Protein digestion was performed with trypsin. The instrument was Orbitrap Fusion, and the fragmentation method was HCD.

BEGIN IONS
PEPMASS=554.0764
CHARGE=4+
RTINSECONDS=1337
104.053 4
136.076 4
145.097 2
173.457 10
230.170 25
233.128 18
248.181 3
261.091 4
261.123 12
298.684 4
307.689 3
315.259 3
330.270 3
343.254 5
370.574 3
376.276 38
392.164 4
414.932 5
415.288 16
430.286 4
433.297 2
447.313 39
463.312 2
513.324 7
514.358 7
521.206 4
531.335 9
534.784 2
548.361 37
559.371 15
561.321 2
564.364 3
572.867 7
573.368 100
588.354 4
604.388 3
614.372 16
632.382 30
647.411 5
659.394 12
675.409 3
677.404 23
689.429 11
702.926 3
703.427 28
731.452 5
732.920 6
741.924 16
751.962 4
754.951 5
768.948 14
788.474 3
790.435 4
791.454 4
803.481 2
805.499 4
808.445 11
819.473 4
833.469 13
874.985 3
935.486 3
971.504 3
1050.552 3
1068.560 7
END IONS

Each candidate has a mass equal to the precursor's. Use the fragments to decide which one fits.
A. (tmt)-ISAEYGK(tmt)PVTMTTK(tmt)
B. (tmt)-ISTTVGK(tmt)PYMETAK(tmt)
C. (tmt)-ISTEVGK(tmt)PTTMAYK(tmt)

Option B: (tmt)-ISTTVGK(tmt)PYMETAK(tmt).

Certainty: 0.99
Peak identities:
- 376.276: y1
- 447.313: y2
- 548.361: y3
- 677.404: y4
- 808.445: y5
- 971.504: y6
- 1068.560: y7
- 534.784: y7++
- 741.924: y9++
- 791.454: y10++
- 343.254: b1
- 430.286: b2
- 531.335: b3
- 632.382: b4
- 731.452: b5
- 788.474: b6
- 573.368: b7++
- 703.427: b9++
- 768.948: b10++
- 833.469: b11++
- 659.394: y4-H2O
- 790.435: y5-H2O
- 1050.552: y7-H2O
- 732.920: y9-H2O++
- 513.324: b3-H2O
- 614.372: b4-H2O
- 564.364: b7-H2O++
- 874.985: b12-H2O++
- 315.259: a1
- 604.388: a4
- 233.128: int. PY-CO
- 261.091: int. ME
- 261.123: int. PY
- 392.164: int. PYM
- 415.288: int. GK(tmt)
- 514.358: int. VGK(tmt)
- 521.206: int. PYME
- 104.053: Imm-M
- 136.076: Imm-Y
- 230.170: whole tag